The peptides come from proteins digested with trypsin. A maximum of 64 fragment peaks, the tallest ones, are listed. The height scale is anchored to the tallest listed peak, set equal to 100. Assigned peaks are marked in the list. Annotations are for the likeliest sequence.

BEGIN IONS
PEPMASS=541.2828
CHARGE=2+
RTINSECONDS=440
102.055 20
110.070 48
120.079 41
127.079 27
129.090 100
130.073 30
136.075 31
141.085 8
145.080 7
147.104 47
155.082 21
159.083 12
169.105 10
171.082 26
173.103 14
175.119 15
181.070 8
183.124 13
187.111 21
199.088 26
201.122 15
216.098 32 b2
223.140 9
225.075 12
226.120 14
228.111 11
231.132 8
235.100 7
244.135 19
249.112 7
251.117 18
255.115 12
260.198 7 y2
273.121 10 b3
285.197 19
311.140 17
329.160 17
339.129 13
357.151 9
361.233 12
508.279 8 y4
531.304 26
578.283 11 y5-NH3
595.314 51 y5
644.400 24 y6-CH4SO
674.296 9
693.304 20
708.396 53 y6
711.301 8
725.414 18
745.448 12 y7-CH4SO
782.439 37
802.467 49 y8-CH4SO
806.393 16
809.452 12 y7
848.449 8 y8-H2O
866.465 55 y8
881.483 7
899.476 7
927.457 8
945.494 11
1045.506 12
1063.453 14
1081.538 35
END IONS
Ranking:
#1 TNGTLSM[Oxidation]TLK (confident)
Formula: C44H80N12O17S | Calculated mass: 1080.5485 Da | Matched intensity: 25% | Cleavages seen: 6 of 9 | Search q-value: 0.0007 | Precursor neutral mass: 1080.551 Da